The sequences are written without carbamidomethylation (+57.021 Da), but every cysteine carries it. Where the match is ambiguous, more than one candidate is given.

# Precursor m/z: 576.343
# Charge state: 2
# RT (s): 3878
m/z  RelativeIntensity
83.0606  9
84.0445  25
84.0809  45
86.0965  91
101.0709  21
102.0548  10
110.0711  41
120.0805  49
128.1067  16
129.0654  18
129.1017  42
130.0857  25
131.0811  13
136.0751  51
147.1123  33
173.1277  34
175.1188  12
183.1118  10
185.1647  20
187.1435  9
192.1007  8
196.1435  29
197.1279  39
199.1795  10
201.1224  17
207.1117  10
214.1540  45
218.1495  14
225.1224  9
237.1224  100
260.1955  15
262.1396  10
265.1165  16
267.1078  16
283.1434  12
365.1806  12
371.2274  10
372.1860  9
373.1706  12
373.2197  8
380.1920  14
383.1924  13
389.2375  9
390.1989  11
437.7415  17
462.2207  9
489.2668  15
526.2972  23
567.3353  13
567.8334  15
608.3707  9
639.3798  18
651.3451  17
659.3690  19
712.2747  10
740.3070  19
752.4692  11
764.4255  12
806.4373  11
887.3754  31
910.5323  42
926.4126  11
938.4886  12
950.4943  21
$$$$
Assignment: QIGTLLHELK
P(correct): 0.99
Alternatives: none
Elemental formula: C52H90N14O15
Calculated mass: 1150.6710 Da
Explained intensity: 45%
Bond coverage: 7 of 9
Neutral mass: 1150.671 Da
Order taken from the database: Q1-I2, G3-T4
Peaks accounted for: 84.04 -> immonium E-H2O | 84.08 -> immonium K-NH3 | 86.10 -> immonium L/I | 101.07 -> a1 | 102.05 -> immonium E | 110.07 -> immonium H | 129.10 -> y1-H2O | 130.09 -> y1-NH3 | 147.11 -> y1 | 214.15 -> a2 | 225.12 -> b2-NH3 | 260.20 -> y2 | 371.23 -> y3-H2O | 373.22 -> b7-H2O++ | 380.19 -> internal LHE | 383.19 -> b4-NH3 | 389.24 -> y3 | 437.74 -> b8-H2O++ | 526.30 -> y4 | 567.34 -> precursor-H2O++ | 567.83 -> precursor-NH3++ | 608.37 -> b6-H2O | 639.38 -> y5 | 752.47 -> y6 | 910.53 -> y8

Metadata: Origin (species): Mytilus edulis. The sample: material: digestive gland mitochondria; extract: phosphoprotein enrichment; treatment: normoxic control. The digestion used trypsin. The instrument in this experiment was Q Exactive.